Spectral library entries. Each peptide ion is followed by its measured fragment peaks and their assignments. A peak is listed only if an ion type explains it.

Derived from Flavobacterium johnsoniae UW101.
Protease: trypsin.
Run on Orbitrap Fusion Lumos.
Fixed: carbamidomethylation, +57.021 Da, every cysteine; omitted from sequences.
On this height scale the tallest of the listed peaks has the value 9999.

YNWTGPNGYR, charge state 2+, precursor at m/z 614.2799
136.076   6166 (Imm-Y); 159.092   3689 (Imm-W); 175.119   1459 (y1); 250.120   937 (a2); 261.087   989 (b2-NH3); 273.134   690 (NW-CO internal); 278.114   5283 (b2); 301.130   721 (NW internal); 606.302   3056 (y5); 663.321   9999 (y6)
764.369   9110 (y7); 950.448   6596 (y8); 1064.490   1137 (y9)
ID confidence: 99%

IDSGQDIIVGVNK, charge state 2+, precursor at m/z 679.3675
129.101   2009 (y1-H2O); 130.085   551 (y1-NH3); 145.060   516 (SG internal); 147.112   1202 (y1); 175.070   439 (DS-CO internal); 201.122   3659 (a2); 203.065   1050 (DS internal); 229.117   6791 (b2); 243.144   439 (y2-H2O); 244.092   550 (QD internal)
244.128   1525 (y2-NH3); 261.155   6557 (y2); 273.119   930 (SGQ internal); 301.113   747 (GQD internal); 316.149   1086 (b3); 342.202   707 (DII internal); 355.160   830 (b4-H2O); 357.175   456 (QDI internal); 360.224   721 (y3); 369.250   429 (IVGV internal)
370.208   509 (VGVN internal); 388.145   2734 (DSGQ internal); 400.217   399 (y4-NH3); 417.244   9999 (y4); 483.217   631 (b5-H2O); 484.279   437 (y9-H2O++); 499.288   585 (y5-NH3); 501.229   1348 (b5); 516.312   7489 (y5); 598.245   1243 (b6-H2O)
614.313   890 (y12-NH3++); 616.254   1937 (b6); 629.396   6650 (y6); 711.327   698 (b7-H2O); 729.338   1400 (b7); 742.479   3244 (y7); 857.506   5410 (y8); 968.541   734 (y9-NH3); 985.561   1090 (y9); 1042.585   2693 (y10)
1112.591   546 (y11-NH3); 1129.615   5161 (y11); 1226.628   677 (y12-H2O); 1227.620   842 (y12-NH3); 1244.643   3991 (y12)
ID confidence: 99%

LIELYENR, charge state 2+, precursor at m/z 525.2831
136.075   1717 (Imm-Y); 175.119   1124 (y1); 199.180   8969 (a2); 227.175   3415 (b2); 418.204   1517 (y3); 581.265   1994 (y4); 694.352   3618 (y5); 823.392   9999 (y6)
ID confidence: 99%

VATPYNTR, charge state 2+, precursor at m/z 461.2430
136.075   921 (Imm-Y); 143.117   2800 (a2); 153.102   566 (b2-H2O); 171.112   5566 (b2); 173.092   529 (AT internal); 175.120   422 (y1); 181.097   540 (TP-H2O internal); 199.108   401 (TP internal); 233.128   481 (PY-CO internal); 261.123   268 (PY internal)
272.160   904 (b3); 276.166   404 (y2); 325.666   4126 (y5++); 367.185   831 (y6-H2O++); 375.167   446 (PYN internal); 376.190   561 (y6++); 390.210   1601 (y3); 402.703   653 (y7-H2O++); 553.273   3598 (y4); 633.301   522 (y5-NH3)
650.325   9999 (y5); 751.372   2783 (y6); 804.404   763 (y7-H2O); 822.408   1731 (y7)
ID confidence: 99%

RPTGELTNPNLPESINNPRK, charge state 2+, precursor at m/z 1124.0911
254.160   782 (b2); 383.240   593 (y3-NH3); 400.266   954 (y3); 497.281   467 (y4-NH3); 514.310   296 (y4); 541.272   773 (b5); 611.323   432 (y5-NH3); 655.306   267 (PESINN internal); 755.408   262 (b7); 811.443   250 (y7-NH3)
828.465   1001 (y7); 852.425   323 (b8-NH3); 869.444   1057 (b8); 1037.538   1084 (y9-NH3); 1042.530   244 (b19-NH3++); 1051.042   857 (b19++); 1054.562   985 (y9); 1080.544   373 (b10); 1115.086   2659 (p-H2O++); 1115.582   9999 (p-NH3++)
1165.629   683 (a11); 1193.625   1397 (b11); 1264.664   350 (y11-NH3); 1378.737   942 (y12); 1402.688   311 (b13-NH3); 1419.717   1011 (b13); 1506.740   333 (b14); 1593.825   290 (y14); 1619.828   410 (b15); 1706.914   490 (y15)
1733.879   350 (b16); 1819.914   404 (a17); 1847.918   728 (b17); 1994.028   408 (y18)
ID confidence: 99%